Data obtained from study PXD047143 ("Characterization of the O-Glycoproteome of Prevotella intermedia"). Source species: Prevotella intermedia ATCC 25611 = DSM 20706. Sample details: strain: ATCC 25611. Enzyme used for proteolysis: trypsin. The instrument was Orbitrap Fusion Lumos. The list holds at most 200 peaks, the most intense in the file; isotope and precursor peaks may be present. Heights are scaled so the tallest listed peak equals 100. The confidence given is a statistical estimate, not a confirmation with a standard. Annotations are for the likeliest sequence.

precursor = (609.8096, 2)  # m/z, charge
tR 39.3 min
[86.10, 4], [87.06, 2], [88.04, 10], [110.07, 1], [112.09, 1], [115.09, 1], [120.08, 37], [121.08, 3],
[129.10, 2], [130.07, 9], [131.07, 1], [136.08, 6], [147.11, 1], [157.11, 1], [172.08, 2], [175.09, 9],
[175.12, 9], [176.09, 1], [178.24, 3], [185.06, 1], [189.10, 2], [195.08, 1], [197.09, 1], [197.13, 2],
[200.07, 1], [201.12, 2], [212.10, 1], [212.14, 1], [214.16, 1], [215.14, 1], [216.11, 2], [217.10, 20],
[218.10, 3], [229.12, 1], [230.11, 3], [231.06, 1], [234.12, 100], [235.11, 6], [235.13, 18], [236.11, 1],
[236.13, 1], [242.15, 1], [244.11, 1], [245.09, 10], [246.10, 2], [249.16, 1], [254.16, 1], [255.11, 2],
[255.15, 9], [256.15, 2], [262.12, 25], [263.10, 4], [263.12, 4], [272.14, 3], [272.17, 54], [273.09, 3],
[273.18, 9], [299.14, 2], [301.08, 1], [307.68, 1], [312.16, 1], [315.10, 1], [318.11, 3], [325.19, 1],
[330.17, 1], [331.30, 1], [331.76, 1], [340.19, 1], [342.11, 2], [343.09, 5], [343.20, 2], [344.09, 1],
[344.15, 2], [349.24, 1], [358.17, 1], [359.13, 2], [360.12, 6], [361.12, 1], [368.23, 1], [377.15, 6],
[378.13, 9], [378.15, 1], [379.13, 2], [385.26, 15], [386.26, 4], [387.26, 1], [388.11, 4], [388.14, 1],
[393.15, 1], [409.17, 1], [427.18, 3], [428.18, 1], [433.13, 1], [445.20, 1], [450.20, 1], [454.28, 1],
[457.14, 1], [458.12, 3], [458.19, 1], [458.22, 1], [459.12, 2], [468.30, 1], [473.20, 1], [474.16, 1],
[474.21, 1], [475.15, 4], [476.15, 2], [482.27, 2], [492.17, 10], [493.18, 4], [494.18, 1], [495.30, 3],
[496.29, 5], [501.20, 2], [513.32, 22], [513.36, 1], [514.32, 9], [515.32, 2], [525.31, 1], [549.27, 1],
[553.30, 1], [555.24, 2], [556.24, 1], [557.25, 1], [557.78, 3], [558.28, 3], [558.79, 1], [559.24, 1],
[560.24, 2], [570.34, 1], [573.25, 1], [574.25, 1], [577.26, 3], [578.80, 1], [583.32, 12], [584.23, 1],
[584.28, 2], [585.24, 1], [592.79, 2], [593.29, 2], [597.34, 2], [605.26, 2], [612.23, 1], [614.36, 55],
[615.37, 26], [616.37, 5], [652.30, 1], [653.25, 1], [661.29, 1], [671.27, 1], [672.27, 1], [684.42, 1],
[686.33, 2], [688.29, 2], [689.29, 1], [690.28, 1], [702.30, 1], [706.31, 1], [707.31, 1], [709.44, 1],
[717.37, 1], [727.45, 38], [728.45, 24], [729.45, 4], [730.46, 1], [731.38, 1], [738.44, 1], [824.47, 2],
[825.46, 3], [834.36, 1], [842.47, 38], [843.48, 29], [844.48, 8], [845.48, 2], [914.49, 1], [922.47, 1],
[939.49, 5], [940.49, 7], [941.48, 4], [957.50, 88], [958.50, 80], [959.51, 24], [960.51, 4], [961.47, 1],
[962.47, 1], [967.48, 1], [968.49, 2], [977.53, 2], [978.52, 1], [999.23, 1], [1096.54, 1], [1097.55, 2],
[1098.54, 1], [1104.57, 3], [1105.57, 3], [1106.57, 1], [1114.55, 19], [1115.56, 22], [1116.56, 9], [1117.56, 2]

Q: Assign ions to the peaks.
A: imm(L/I) at 86.10, a1 at 87.06, imm(D) at 88.04, imm(R-NH3) at 112.09, imm(F) at 120.08, imm(F)+i at 121.08, y1-H2O at 157.11, y1 at 175.12, LT-H2O internal at 197.13, DL-CO internal at 201.12, TQ-H2O internal at 212.10, QI-CO internal at 214.16, LT internal at 215.14, DL internal at 229.12, TQ internal at 230.11, DD internal at 231.06, a2 at 234.12, FD-CO internal at 235.11, a2+i at 235.13, FD-CO internal+i at 236.11, a2+2i at 236.13, QI internal at 242.15, b2-H2O at 244.11, b2-NH3 at 245.09, b2-NH3+i at 246.10, y2-H2O at 254.16, y2-NH3 at 255.15, y2-NH3+i at 256.15, b2 at 262.12, FD internal at 263.10, b2+i at 263.12, y2 at 272.17, y2+i at 273.18, y5(2+) at 307.68, DLT-H2O internal at 312.16, LTQ-H2O internal at 325.19, DLT internal at 330.17, LTQ internal at 343.20, DDL internal at 344.15, b3-H2O at 359.13, b3-NH3 at 360.12, b3-NH3+i at 361.12, y3-NH3 at 368.23, b3 at 377.15, FDD internal at 378.13, FDD internal+i at 379.13, y3 at 385.26, y3+i at 386.26, y3+2i at 387.26, DLTQ internal at 458.22, b4-H2O at 474.16, b4-NH3 at 475.15, b4-NH3+i at 476.15, b4 at 492.17, b4+i at 493.18, b4+2i at 494.18, y4-H2O at 495.30, y4-NH3 at 496.29, y4 at 513.32, y4+i at 514.32, y4+2i at 515.32, a5 at 577.26, y5-NH3 at 597.34, b5 at 605.26, y5 at 614.36, y5+i at 615.37, y5+2i at 616.37, b6-H2O at 688.29, b6 at 706.31, y6-H2O at 709.44, y6 at 727.45, y6+i at 728.45, y6+2i at 729.45, y6+3i at 730.46, y7-H2O at 824.47, y7 at 842.47, y7+i at 843.48, y7+2i at 844.48, y7+3i at 845.48, y8-H2O at 939.49, y8 at 957.50, y8+i at 958.50, y8+2i at 959.51, y8+3i at 960.51, y9 at 1104.57, y9+i at 1105.57, y9+2i at 1106.57

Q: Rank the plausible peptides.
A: NFDDLTQIPR
Probability correct: 99%